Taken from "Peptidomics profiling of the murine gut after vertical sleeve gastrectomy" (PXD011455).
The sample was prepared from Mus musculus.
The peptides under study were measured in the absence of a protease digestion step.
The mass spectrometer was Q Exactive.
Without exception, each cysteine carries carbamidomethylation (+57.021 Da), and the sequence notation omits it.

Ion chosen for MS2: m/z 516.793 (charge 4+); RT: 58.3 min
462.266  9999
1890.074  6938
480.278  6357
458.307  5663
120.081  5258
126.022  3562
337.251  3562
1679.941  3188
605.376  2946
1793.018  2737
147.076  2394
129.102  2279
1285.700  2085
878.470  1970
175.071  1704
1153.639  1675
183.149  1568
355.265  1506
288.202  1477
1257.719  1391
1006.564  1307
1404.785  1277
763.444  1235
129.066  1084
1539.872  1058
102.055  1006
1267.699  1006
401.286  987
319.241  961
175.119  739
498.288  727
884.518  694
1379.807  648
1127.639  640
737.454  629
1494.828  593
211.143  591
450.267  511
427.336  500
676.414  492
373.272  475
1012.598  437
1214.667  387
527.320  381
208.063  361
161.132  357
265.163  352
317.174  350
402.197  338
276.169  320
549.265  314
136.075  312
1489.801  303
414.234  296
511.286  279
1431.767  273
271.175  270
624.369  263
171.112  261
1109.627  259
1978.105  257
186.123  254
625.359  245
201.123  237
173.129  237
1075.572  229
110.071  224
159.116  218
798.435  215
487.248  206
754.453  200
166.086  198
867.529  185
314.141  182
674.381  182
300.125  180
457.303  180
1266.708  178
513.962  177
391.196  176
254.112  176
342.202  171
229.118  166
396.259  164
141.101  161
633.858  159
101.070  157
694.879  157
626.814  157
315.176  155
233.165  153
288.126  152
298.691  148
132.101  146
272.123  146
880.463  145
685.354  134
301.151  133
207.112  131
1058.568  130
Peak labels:
y(1)+: 175.12
y(2)+: 288.20
y(3)+: 401.29
y(4)+: 458.31
y(5)+: 605.38
y(6)+: 676.41
y(7)+: 763.44
y(8)+: 878.47
y(9)+: 1006.56
y(10)+: 1153.64
y(11)+: 1266.71
y(11)++: 633.86
y(12)+: 1379.81
y(13)+: 1494.83
y(15)+: 1679.94
y(16)+: 1793.02
b(2)+: 175.07
b(3)+: 272.12
b(7)+: 685.35
b(8)+: 798.44
b(13)++: 694.88
y(2)-NH3+: 271.18
b(3)-H2O+: 254.11
b(17)-NH3++: 880.46
a(2)+: 147.08
int(LG): 171.11
int(PL-CO): 183.15
int(GK): 186.12
int(DL-CO): 201.12
int(PL): 211.14
int(DL): 229.12
int(FK): 276.17
int(GKD): 301.15
int(DLL): 342.20
int(FKD): 391.20
int(PLGK): 396.26
int(KDSA): 402.20
int(LGKD): 414.23
int(PLGKD): 511.29
int(PLGKDL): 624.37
imm. F: 120.08
ID: SSPLGKDLLFKDSAFGLLR (confidence 99%)
Mods: none | Molecular formula: C95H154N24O27 | Monoisotopic mass: 2063.1415 Da | Matched intensity: 42% | Bond coverage: 16 of 18 | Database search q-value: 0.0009 | Protein match: Serotransferrin (Tf, Q921I1)